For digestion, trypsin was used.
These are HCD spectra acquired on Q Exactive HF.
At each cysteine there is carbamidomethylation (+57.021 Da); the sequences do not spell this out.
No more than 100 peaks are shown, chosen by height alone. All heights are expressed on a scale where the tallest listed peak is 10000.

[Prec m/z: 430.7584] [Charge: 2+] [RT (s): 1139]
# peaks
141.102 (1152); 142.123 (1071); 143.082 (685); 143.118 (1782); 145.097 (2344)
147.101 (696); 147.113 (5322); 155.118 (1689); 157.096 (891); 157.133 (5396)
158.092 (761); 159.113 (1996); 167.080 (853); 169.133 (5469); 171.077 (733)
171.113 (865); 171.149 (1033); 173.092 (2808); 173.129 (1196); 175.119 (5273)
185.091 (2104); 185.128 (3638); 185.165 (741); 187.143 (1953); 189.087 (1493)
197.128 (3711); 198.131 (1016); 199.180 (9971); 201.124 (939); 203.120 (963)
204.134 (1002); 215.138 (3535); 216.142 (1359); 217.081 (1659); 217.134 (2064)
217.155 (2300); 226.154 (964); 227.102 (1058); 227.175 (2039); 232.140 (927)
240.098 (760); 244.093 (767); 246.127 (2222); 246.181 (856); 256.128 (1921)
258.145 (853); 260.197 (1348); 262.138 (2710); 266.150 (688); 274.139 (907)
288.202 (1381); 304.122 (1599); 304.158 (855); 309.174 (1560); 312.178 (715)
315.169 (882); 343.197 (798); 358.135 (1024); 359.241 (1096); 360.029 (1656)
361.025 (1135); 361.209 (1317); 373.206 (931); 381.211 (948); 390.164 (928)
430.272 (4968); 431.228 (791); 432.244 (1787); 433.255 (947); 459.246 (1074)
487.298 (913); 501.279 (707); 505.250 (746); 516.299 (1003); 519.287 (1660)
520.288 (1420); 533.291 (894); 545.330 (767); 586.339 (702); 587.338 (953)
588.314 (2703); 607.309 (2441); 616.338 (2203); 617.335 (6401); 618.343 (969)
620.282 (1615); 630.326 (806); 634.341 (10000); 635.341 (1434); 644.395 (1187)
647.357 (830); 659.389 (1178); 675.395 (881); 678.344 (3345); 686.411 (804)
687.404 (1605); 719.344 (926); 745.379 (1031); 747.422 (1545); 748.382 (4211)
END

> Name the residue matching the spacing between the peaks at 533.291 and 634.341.
The residue matching the gap of 101.050 is threonine (T), residue mass 101.048.

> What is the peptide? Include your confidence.
IITTAVDK [high, 95%]

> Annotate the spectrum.
- y6, 634.34
- a2, 199.18
- y1, 147.11
- y2, 262.14
- y6-18, 616.34
- b2, 227.18
- TTA-18 internal, 256.13
- y7, 747.42
- y6 iso1, 635.34
- y3, 361.21
- TTAV internal, 373.21
- TTA internal, 274.14
- y5, 533.29
- y5-18(2+), 258.15
- y3-18, 343.20

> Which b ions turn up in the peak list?
b2.

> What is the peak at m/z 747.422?
m/z 747.422 is assigned as y7, that is, the last 7 residues (ITTAVDK), charge 1+.